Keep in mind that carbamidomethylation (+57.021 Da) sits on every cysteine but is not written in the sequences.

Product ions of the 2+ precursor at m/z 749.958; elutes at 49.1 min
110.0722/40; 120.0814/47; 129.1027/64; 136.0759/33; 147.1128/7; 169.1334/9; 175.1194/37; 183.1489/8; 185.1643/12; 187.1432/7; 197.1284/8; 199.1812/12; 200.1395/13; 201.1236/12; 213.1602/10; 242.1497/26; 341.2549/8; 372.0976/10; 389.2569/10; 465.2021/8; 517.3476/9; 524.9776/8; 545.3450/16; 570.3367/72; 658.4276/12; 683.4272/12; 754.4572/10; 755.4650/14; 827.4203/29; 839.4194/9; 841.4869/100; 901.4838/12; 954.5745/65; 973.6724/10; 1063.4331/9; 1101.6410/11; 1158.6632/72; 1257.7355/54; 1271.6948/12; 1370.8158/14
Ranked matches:
* KLVGFISAIPANIR [high, 99%]
Modifications: none; Elemental formula: C70H119N19O17; Matched intensity: 60%; Bonds covered: 9 of 13; Organism: Homo sapiens; Precursor neutral mass: 1497.901 Da; Order not shown by the fragments: A8-I9, P10-I13
Ion assignments: imm. F = 120.0814, y1 = 175.1194, internal LV-28 = 185.1643, internal IS = 201.1236, internal LV = 213.1602, b3 = 341.2549, a5 = 517.3476, b5 = 545.3450, y5 = 570.3367, b6 = 658.4276, y7 = 754.4572, y8 = 841.4869, y9 = 954.5745, y10 = 1101.6410, y11 = 1158.6632, y12 = 1257.7355, y13 = 1370.8158

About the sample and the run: This one is from Homo sapiens. Digestion: trypsin. MS/MS fragmentation: HCD.